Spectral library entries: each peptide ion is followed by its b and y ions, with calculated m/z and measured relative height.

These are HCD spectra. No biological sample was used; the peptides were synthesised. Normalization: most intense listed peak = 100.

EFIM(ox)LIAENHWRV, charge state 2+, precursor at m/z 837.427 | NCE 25
274.187 23 y2
277.118 31 b2
390.202 26 b3
460.267 42 y3
537.238 20 b4
597.326 15 y4
642.830 21 y10++
650.322 47 b5
699.372 28 y11++
711.369 23 y5
778.888 26 b12++
840.411 43 y6
911.448 100 y7
1024.532 81 y8
1137.616 30 y9
1284.652 21 y10

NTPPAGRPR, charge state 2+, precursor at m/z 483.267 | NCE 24
216.098 5 b2
272.172 2 y2
327.196 2 y6++
375.722 100 y7++
426.246 4 y8++
653.384 9 y6
750.437 15 y7

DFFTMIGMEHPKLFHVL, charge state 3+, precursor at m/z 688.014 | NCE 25
132.102 3 y1
231.170 3 y2
263.103 44 b2
368.229 2 y3
410.171 18 b3
427.268 3 y7++
495.798 3 y8++
511.219 14 b4
560.319 3 y9++
625.839 9 y10++
642.259 7 b5
654.350 69 y11++
710.892 60 y12++
755.343 4 b6
776.412 54 y13++
826.936 100 y14++
853.529 6 y7
900.470 91 y15++
916.437 3 b15++
990.588 1 y8

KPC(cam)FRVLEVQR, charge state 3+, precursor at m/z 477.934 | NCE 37
175.119 15 y1
303.178 2 y2
402.246 10 y3
450.275 2 y7++
523.809 10 y8++
531.289 5 y4
603.824 26 y9++
652.351 100 y10++
743.441 8 y6

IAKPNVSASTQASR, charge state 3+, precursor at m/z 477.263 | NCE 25
175.119 6 y1
185.128 24 b2
231.127 7 y4++
262.151 10 y2
281.651 24 y5++
312.197 10 b6++
313.223 3 b3
325.167 14 y6++
333.188 48 y3
355.713 32 b7++
360.685 4 y7++
391.232 21 b8++
404.201 7 y8++
434.748 14 b9++
461.247 84 y4
485.272 2 b10++
524.319 9 b5
549.301 1 b11++
559.283 24 y11++
562.294 100 y5
623.331 25 y12++
623.388 16 b6
649.326 99 y6
658.849 56 y13++
710.420 19 b7
720.363 55 y7
781.457 30 b8
807.396 26 y8
868.489 13 b9
969.536 2 b10
1117.560 5 y11

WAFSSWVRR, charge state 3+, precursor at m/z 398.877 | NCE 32
175.119 53 y1
258.124 3 b2
308.688 3 y4++
331.220 2 y2
352.204 9 y5++
395.720 33 y6++
430.288 4 y3
469.254 56 y7++
504.772 100 y8++
703.400 4 y5
790.432 6 y6

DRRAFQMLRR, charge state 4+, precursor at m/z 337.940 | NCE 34
175.119 100 y1
214.622 14 b3++
222.656 4 y3++
250.140 4 b4++
272.135 8 b2
288.176 11 y4++
323.675 15 b5++
331.220 3 y2
352.205 31 y5++
359.875 20 y8+++
387.704 38 b6++
392.214 11 b9+++
425.739 24 y6++
444.304 4 y3
453.224 8 b7++
461.258 20 y7++
509.766 4 b8++
575.345 2 y4
646.342 3 b5
774.401 1 b6

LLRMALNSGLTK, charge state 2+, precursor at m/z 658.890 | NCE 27
147.113 56 y1
227.175 4 b2
248.160 100 y2
361.245 11 y3
383.277 13 b3
418.266 9 y4
478.771 16 b9++
505.298 13 y5
535.313 8 b10++
545.805 4 y10++
585.354 4 b5
585.837 32 b11++
602.348 7 y11++
619.341 13 y6
698.438 15 b6
732.425 6 y7
803.462 6 y8
812.481 19 b7
899.513 12 b8
934.503 17 y9
956.535 57 b9
1069.619 87 b10
1170.666 44 b11

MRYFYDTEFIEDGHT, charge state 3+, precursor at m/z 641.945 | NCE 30
120.066 7 y1
257.124 24 y2
288.149 8 b2
314.146 25 y3
336.153 12 y6++
409.688 6 y7++
429.173 42 y4
438.689 7 b6++
451.212 4 b3
489.213 16 b7++
553.734 5 b8++
558.215 100 y5
598.281 29 b4
627.268 5 b9++
671.299 75 y6
761.344 21 b5
818.368 56 y7
876.371 56 b6
947.411 11 y8
977.419 23 b7
1048.458 3 y9
1106.461 69 b8
1253.530 26 b9

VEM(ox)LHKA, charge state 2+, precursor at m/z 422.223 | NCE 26
218.150 36 y2
229.118 58 b2
308.168 33 y5++
355.209 25 y3
372.689 29 y6++
377.699 27 b6++
468.293 24 y4
615.328 100 y5
744.371 73 y6

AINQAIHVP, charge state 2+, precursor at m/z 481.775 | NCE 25
116.071 36 y1
185.128 51 b2
215.139 11 y2
299.171 12 b3
352.198 26 y3
374.709 11 b7++
389.714 50 y7++
427.230 12 b4
465.282 19 y4
498.267 13 b5
536.319 35 y5
664.378 35 y6
748.410 12 b7
778.421 100 y7
847.478 12 b8

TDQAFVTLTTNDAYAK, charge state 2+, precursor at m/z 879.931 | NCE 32
147.113 14 y1
217.082 37 b2
218.150 28 y2
345.140 96 b3
381.213 35 y3
416.178 96 b4
452.250 47 y4
563.246 42 b5
567.277 49 y5
662.314 16 b6
681.320 16 y6
763.362 11 b7
782.368 28 y7
883.416 59 y8
996.500 59 y9
1097.547 100 y10
1196.616 55 y11
1343.684 35 y12

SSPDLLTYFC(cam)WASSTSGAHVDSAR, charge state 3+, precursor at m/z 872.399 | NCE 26
175.119 8 y1
333.188 5 y3
387.151 4 b4
448.215 8 y4
500.235 15 b5
547.283 6 y5
613.319 6 b6
623.295 7 y13++
684.342 5 y6
716.334 16 y14++
755.379 4 y7
796.350 17 y15++
812.401 8 y8
869.884 49 y16++
899.433 14 y9
951.415 62 y17++
1001.939 100 y18++
1058.481 41 y19++
1115.023 7 y20++
1174.545 17 y12
1221.063 14 y22++
1245.582 7 y13

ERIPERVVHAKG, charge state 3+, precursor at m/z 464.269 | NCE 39
204.134 52 y2
275.171 10 y3
286.151 20 b2
391.219 74 b6++
399.235 34 b3
412.230 6 y4
440.754 36 b7++
490.288 88 b8++
558.817 100 b9++
594.336 20 b10++
625.330 15 b5
979.568 8 b8
992.564 4 y9